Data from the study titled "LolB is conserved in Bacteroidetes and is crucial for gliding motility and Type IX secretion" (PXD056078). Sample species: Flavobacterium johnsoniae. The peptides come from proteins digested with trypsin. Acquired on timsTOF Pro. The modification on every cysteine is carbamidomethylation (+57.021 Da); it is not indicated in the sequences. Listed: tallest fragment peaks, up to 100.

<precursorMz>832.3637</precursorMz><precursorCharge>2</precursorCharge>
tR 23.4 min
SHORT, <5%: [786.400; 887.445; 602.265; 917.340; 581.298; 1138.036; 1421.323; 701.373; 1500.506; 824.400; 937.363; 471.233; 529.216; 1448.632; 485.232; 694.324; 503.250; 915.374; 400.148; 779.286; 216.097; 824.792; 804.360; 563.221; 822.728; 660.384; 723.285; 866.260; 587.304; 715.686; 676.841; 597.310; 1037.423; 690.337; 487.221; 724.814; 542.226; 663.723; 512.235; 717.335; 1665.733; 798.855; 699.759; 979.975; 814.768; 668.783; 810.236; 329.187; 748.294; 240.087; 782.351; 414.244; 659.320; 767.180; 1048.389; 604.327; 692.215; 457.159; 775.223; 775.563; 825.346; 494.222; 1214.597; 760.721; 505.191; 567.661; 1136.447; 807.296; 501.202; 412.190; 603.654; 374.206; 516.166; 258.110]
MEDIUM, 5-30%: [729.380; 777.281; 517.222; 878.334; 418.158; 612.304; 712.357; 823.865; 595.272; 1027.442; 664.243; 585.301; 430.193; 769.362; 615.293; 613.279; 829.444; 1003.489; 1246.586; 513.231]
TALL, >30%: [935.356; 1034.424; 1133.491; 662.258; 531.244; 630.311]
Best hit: TNSDIVVGTDPDCDR [very strong]
Formula: C65H106N20O29S; Error: -1.6 ppm; Share of listed intensity explained: 64%; Bond coverage: 8 of 14; Neutral mass: 1662.713 Da
Ions assigned: 935.356 is y8, 1034.424 is y9, 1133.491 is y10, 662.258 is y5, 531.244 is b5, 630.311 is b6, 729.380 is b7, 777.281 is y6, 878.334 is y7, 418.158 is b4, 612.304 is b6-18, 712.357 is b7-17, 430.193 is int(NSDI), 613.279 is b6-17, 1246.586 is y11, 513.231 is b5-18, 786.400 is b8, 887.445 is b9, 917.340 is y8-18, 1448.632 is y13, 503.250 is a5, 400.148 is b4-18, 216.097 is b2, 724.814 is y13^2